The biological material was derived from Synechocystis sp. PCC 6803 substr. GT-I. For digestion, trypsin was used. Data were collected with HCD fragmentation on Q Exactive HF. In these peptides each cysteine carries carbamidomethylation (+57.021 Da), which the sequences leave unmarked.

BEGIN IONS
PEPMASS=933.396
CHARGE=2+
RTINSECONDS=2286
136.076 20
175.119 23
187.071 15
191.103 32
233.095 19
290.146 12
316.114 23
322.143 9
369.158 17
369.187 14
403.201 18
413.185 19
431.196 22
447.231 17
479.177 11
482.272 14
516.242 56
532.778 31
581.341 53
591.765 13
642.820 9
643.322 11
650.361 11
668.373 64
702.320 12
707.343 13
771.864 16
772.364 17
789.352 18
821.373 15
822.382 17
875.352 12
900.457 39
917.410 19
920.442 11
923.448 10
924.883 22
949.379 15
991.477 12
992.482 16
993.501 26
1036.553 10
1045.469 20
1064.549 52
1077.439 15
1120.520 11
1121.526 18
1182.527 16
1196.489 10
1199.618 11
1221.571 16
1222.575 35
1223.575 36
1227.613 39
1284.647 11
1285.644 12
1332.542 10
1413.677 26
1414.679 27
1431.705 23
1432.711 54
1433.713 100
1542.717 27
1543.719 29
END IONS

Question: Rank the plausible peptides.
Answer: [Gln->pyro-Glu]-QWEQEHQQSWPEDR (high, 99%)

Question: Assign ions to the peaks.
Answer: y4 = 516.24, y1 = 175.12, precursor-NH3(2+) = 924.88, y8 = 1045.47, y7 = 917.41, y6 = 789.35, y9 = 1182.53, b7 = 949.38, b8 = 1077.44, y9(2+) = 591.77, y5 = 702.32, y2 = 290.15, b10-H2O = 1332.54

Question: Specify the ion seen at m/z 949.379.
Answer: At m/z 949.379: b7, corresponding to the first 7 residues (QWEQEHQ), charge 1+.

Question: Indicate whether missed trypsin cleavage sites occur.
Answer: No.

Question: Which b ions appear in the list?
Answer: b7 and b8.

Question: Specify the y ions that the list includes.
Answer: y1, y2, y4, y5, y6, y7, y8 and y9.